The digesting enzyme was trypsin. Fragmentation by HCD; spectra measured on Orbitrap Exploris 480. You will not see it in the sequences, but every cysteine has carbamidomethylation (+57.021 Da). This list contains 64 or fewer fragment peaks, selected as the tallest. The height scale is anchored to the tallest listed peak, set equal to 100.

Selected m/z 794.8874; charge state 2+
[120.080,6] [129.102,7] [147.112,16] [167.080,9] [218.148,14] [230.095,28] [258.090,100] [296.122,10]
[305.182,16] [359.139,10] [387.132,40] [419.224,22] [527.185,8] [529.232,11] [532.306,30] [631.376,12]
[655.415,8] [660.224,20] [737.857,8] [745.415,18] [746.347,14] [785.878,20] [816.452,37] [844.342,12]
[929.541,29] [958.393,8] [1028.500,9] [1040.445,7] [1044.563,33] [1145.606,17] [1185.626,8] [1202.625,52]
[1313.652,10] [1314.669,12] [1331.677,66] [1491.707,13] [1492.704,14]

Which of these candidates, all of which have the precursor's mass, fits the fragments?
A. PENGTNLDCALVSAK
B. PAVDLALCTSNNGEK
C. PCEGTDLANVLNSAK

PCEGTDLANVLNSAK, listed as C. b and y ions that find a matching peak: 5 for A, 4 for B and 20 for C.

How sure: 0.99
Fragment matches:
mz,ion
129.10,y1-H2O
147.11,y1
218.15,y2
230.10,a2
258.09,b2
305.18,y3
359.14,a3
387.13,b3
419.22,y4
527.19,b5-H2O
532.31,y5
631.38,y6
660.22,b6
745.42,y7
746.35,y14²⁺
785.88,precursor-H2O²⁺
816.45,y8
844.34,b8
929.54,y9
958.39,b9
1040.45,b10-NH3
1044.56,y10
1145.61,y11
1202.63,y12
1313.65,y13-H2O
1314.67,y13-NH3
1331.68,y13
1491.71,y14
1492.70,y14+i